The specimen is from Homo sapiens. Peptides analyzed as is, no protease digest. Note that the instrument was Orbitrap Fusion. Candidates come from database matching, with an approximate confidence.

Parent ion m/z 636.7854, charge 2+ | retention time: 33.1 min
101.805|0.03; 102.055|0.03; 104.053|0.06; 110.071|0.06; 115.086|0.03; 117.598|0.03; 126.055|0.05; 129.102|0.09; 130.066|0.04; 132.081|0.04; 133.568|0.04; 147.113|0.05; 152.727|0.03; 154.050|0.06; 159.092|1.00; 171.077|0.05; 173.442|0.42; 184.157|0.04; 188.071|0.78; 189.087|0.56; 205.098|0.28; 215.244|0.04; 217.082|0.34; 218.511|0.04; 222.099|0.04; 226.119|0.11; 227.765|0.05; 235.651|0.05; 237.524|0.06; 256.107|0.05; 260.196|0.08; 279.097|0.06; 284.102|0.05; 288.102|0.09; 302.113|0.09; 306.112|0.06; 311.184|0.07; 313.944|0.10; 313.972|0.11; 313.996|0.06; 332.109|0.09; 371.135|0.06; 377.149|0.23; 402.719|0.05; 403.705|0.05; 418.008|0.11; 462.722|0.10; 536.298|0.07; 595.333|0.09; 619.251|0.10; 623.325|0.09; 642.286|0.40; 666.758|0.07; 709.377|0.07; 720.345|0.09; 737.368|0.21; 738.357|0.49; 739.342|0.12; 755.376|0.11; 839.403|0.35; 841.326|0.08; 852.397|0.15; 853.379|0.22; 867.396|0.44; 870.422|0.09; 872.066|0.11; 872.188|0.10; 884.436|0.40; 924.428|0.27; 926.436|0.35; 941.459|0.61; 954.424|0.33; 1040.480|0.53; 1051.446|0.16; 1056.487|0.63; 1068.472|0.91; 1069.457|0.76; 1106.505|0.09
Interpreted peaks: 205.10 (y1 +W), 884.44 (y7), 941.46 (y8 +G), 1056.49 (y9 +D), 217.08 (b2 +SE), 332.11 (b3 +D), 642.29 (b6 +GPR), 739.34 (b7 +P), 867.40 (b8 +Q), 954.42 (b9 +S), 1068.47 (b10 +N), 302.11 (y2-NH3), 924.43 (y8-NH3), 462.72 (y8-NH3++), 1051.45 (b10-NH3), 189.09 (a2), 839.40 (a8), 926.44 (a9), 1040.48 (a10), 226.12 (int. PQ), 311.18 (int. GPR), 102.06 (immonium E), 159.09 (immonium W)
Candidates, best first:
1) SEDGPRPQSNW [0.99]
Mods: none
Elemental formula: C53H77N17O20
Calculated monoisotopic mass: 1271.5531 Da
Mass error: +2.5 ppm
Explained intensity: 56%
Cleavages seen: 8 of 10
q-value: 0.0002
Organism: Homo sapiens
Neutral mass: 1271.556 Da
Order not fixed by the main ion series: S1-E2, P5-R6